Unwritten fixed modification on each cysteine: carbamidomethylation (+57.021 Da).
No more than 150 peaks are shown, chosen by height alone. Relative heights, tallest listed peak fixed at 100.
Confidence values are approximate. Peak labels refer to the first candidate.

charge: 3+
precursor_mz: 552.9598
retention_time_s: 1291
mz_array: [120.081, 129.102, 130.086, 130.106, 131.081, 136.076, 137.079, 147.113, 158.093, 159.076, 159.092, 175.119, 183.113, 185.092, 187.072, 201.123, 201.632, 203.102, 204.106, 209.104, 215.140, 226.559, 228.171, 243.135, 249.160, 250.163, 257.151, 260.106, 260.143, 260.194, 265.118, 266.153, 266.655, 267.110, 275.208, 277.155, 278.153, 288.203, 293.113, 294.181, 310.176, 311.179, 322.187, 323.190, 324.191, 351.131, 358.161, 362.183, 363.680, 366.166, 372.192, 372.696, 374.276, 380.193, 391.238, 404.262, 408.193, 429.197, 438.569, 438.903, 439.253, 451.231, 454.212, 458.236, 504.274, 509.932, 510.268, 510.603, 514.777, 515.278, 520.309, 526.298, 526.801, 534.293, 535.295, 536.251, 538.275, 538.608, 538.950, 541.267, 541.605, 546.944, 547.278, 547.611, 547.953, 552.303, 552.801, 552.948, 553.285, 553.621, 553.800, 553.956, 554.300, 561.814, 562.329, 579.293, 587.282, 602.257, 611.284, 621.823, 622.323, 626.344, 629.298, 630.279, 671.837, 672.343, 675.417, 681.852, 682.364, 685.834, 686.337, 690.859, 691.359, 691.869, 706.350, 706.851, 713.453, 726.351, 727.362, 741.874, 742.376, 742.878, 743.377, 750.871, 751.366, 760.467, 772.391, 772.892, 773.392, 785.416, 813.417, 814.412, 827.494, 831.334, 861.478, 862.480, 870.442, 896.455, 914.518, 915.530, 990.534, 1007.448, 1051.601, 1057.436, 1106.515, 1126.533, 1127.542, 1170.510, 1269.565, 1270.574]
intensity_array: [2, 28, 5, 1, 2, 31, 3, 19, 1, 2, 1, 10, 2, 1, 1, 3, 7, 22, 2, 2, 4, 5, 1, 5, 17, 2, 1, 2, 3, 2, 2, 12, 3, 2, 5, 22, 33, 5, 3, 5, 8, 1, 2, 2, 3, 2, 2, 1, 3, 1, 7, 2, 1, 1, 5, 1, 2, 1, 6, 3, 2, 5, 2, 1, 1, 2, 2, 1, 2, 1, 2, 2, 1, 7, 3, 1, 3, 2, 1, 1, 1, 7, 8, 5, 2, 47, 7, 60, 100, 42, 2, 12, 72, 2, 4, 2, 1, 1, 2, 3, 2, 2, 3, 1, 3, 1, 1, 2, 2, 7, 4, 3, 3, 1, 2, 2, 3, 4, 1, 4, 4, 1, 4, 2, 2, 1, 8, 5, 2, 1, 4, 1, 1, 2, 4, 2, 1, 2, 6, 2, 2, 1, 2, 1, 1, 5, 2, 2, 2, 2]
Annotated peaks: y1-H2O = 129.102; y1-NH3 = 130.086; y1-H2O isotope = 130.106; immonium Y = 136.076; immonium Y isotope = 137.079; y1 = 147.113; a2 = 249.160; a2 isotope = 250.163; y2 = 275.208; b2 = 277.155; y3 = 374.276; internal PELV = 439.253; y9++ = 526.298; y9++ isotope = 526.801; precursor-NH3+++ = 547.278; precursor-NH3+++ isotope = 547.611; y10++ = 561.814; y11++ = 626.344; y12-H2O++ = 681.852; y12++ = 690.859; y12++ isotope = 691.359; y6 = 713.453; y13++ = 772.391; y13++ isotope = 772.892; y13++ 2nd isotope = 773.392; y7 = 827.494; y8 = 914.518; y9 = 1051.601; b10 = 1170.510
Likeliest peptide: IYEEAHSNPELVKK
Confidence: almost certain, 99%
Mods: none | Chemical formula: C74H117N19O24 | Error: +3.4 ppm | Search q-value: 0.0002 | Protein match: Probable glycine dehydrogenase (decarboxylating) subunit 2 (gcvPB, H9UCE6) | Position in protein: 439-452 | Species: Fervidobacterium pennivorans

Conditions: The sample derives from Fervidobacterium pennivorans DSM 9078. Experimental condition: strain: DSM 9078; genome: CP003260. Cleaved with trypsin. Mass spectrometer used: Orbitrap Exploris 480.